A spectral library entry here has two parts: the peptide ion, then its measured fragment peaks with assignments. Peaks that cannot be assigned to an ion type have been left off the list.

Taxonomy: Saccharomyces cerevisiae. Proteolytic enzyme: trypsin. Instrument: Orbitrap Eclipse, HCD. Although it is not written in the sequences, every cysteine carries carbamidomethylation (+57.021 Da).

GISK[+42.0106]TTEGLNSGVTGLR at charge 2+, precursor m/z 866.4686
[143.118 14] (a2)
[171.113 9] (b2)
[175.119 17] (y1)
[240.135 25] (b3-H2O)
[258.145 29] (b3)
[272.161 10] (int. K[+42.0106]T)
[341.183 12] (int. SK[+42.0106]T-H2O)
[345.225 13] (y3)
[359.194 18] (int. SK[+42.0106]T)
[410.241 14] (b4-H2O)
[446.273 27] (y4)
[511.288 6] (b5-H2O)
[529.299 6] (b5)
[602.363 14] (y6)
[689.396 26] (y7)
[741.381 6] (b7-H2O)
[786.414 6] (y8-NH3)
[803.438 58] (y8)
[916.522 17] (y9)
[973.544 100] (y10)
[1085.568 6] (y11-NH3)
[1102.585 50] (y11)
[1186.615 7] (y12-NH3)
[1203.634 97] (y12)
[1286.672 9] (b13)
[1304.682 99] (y13)
[1561.824 8] (y15)
Chance of being right: 0.99